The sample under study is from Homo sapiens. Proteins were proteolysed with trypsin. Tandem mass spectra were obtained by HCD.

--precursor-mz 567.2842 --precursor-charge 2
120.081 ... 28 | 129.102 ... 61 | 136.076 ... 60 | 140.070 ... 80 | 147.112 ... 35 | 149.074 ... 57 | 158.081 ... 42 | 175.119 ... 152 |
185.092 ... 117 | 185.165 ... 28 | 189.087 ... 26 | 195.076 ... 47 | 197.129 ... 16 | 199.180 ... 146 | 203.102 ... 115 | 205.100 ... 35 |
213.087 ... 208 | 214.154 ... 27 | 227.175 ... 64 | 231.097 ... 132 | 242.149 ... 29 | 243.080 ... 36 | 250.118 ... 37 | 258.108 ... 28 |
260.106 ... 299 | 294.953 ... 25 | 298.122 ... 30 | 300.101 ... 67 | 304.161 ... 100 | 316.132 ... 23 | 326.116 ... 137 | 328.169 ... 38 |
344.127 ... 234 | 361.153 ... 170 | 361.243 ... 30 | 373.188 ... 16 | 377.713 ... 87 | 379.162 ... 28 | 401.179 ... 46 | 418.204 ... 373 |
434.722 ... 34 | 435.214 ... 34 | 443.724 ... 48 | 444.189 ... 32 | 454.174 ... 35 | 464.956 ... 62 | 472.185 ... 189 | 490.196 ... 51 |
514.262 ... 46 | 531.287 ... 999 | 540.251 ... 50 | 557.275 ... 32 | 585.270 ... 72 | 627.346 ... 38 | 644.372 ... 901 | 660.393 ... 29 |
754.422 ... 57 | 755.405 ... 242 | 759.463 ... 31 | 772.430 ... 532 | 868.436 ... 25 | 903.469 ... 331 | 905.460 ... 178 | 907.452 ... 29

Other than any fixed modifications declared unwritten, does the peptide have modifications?
None to report.

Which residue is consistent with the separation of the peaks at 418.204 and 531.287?
Spacing 113.083 -> leucine or isoleucine (L/I), residue mass 113.084.

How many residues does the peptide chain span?
Residue count: 9.

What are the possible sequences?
{"ETMQILNER": "very high"}

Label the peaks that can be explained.
| m/z | ion |
|---|---|
| 175.119 | y1 |
| 304.161 | y2 |
| 418.204 | y3 |
| 531.287 | y4 |
| 644.372 | y5 |
| 772.430 | y6 |
| 903.469 | y7 |
| 231.097 | b2 |
| 490.196 | b4 |
| 401.179 | y3-NH3 |
| 514.262 | y4-NH3 |
| 627.346 | y5-NH3 |
| 754.422 | y6-H2O |
| 755.405 | y6-NH3 |
| 377.713 | y6-H2O(2+) |
| 443.724 | y7-NH3(2+) |
| 213.087 | b2-H2O |
| 344.127 | b3-H2O |
| 472.185 | b4-H2O |
| 585.270 | b5-H2O |
| 203.102 | a2 |
| 199.180 | internal-IL-CO |
| 214.154 | internal-QI-CO |
| 227.175 | internal-IL |
| 242.149 | internal-QI |
| 260.106 | internal-MQ |
| 361.153 | internal-TMQ |
| 373.188 | internal-MQI |

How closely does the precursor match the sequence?
By calculation the m/z is 567.2846, which means an error of -0.7 ppm.

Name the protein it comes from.
Keratin, type I cytoskeletal 39 (KRT39, Q6A163), residues 98 to 106.

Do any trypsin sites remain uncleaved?
No missed cleavages.

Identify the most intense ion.
m/z 531.287 = y4; the last 4 residues (LNER), charge 1+.